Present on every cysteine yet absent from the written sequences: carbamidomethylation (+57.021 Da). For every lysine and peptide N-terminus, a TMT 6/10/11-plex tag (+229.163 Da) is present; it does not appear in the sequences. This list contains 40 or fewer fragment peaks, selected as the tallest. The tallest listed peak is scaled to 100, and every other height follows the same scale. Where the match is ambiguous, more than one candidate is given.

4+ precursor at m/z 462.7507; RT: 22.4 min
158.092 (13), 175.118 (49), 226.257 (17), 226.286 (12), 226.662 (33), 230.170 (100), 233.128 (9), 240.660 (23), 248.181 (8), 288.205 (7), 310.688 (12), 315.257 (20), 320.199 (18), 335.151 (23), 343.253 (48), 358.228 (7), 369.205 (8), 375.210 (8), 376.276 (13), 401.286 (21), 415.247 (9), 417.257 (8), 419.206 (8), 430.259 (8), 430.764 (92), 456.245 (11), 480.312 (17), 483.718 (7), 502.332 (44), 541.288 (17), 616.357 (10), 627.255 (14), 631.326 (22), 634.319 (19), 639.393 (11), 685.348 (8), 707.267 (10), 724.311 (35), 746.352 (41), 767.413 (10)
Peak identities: 175.118 = y1 +R, 335.151 = y2 +C, 627.255 = y4 +YE, 724.311 = y5 +P, 541.288 = y6^2+ +K, 634.319 = y8^2+ +GE, 343.253 = b1 +I, 480.312 = b2 +H, 240.660 = b2^2+, 767.413 = b5 +TGE, 158.092 = y1-NH3, 310.688 = b4-H2O^2+, 375.210 = b5-H2O^2+, 315.257 = a1, 230.170 = tag ion
Potential peptides: {"IHTGEKPYECR": "95%"}
Modifications: only the fixed ones; Formula: C75[13C]8H132N20[15N]2O23S; Calculated monoisotopic mass: 1846.9765 Da; Mass error: -1.5 ppm; Matched intensity: 48%; Backbone bonds with an ion: 8 of 10

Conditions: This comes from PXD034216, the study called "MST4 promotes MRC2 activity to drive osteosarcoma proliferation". The specimen is from Homo sapiens. Sample conditions: strain: SaOS-2; material: osteosarcoma cells; tmt mix: MST4 overexpression and empty vector control, three replicates each. Digestion of the proteins employed trypsin. Spectra from Orbitrap Fusion, fragmentation method HCD.